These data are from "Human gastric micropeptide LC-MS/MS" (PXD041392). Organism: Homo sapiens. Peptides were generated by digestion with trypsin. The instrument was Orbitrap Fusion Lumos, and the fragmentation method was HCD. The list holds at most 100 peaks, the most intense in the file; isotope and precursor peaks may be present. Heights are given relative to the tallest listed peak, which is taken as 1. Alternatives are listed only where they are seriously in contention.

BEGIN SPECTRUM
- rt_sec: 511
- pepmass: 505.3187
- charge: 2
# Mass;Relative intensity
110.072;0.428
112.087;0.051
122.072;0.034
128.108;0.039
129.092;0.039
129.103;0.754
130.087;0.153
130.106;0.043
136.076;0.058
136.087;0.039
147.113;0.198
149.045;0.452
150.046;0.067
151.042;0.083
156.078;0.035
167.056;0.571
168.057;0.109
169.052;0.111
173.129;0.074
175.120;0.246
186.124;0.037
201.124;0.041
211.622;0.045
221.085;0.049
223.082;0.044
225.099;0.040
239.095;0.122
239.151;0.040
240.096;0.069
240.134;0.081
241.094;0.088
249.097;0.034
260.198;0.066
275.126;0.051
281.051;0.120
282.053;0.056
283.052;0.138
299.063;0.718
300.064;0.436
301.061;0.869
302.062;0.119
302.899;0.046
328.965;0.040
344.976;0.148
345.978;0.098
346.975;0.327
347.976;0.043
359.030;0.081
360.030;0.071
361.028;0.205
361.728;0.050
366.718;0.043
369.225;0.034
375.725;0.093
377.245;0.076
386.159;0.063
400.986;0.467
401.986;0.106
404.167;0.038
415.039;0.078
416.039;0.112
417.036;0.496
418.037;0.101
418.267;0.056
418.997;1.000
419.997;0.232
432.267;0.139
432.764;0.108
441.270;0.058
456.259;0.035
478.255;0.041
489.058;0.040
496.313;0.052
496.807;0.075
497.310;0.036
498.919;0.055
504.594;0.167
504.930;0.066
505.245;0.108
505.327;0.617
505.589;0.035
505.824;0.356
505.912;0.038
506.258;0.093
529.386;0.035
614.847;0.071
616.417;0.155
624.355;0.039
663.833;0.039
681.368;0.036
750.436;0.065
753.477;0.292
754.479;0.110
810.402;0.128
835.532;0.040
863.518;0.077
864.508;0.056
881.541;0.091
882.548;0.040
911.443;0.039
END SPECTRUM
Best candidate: KQHSLLKR
Estimated probability: 99%
Intensity explained: 15% | Bond coverage: 5 of 7 | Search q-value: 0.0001 | Protein match: Small ribosomal subunit protein uS19 (RPS15, P62841) | Residues: 52-59 | Species: Homo sapiens | Stretches of unproven order: L5-K7
Ion assignments: imm(H) 110.072, imm(R-NH3) 112.087, y(1) 175.120, b(2)-H2O 239.151, b(2)-NH3 240.134, y(6)^2+ 377.245, b(7)^2+ 418.267, y(7)-H2O^2+ 432.267, y(7)^2+ 441.270, p-H2O^2+ 496.313, p-NH3^2+ 496.807, p-NH3^2+ isotope 497.310, y(4) 529.386, y(5) 616.417, y(6) 753.477, y(6) isotope 754.479, y(7)-H2O 863.518, y(7)-NH3 864.508, y(7) 881.541, y(7) isotope 882.548